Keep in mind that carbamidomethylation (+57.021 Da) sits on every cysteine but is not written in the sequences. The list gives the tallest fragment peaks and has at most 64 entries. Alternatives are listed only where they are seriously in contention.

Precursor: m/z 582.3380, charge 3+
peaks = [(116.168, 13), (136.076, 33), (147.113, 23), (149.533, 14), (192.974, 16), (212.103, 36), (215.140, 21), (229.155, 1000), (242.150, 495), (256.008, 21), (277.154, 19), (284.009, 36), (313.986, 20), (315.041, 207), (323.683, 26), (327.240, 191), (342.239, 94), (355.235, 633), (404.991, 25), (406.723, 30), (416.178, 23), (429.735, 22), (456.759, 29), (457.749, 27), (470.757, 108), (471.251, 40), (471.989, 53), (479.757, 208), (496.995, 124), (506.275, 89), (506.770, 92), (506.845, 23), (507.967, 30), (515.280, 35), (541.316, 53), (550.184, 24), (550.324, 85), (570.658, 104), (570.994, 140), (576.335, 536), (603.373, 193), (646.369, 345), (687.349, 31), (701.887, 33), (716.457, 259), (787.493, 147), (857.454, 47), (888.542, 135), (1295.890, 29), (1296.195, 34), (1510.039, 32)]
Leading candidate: YLRVNPNTALTLLEK
Confidence in the match: 99%
Monoisotopic mass: 1743.9883 Da
Intensity explained: 42%
Measured neutral mass: 1743.992 Da
Labelled peaks: prec-H2O+++ at 576.335; b5 at 646.369; y6 at 716.457; b8++ at 479.757; y5 at 603.373; y7 at 787.493; y8 at 888.542; b8-H2O++ at 470.757; b9-NH3++ at 506.770; b9-H2O++ at 506.275; y10++ at 550.324; y10-H2O++ at 541.316; b7 at 857.454; b8-NH3++ at 471.251; internal-NP at 212.103; b9++ at 515.280; immonium Y at 136.076; b5++ at 323.683; y1 at 147.113; internal-LT at 215.140; b2 at 277.154

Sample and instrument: The origin of the sample is Homo sapiens. enzyme=trypsin. Fragmentation: HCD.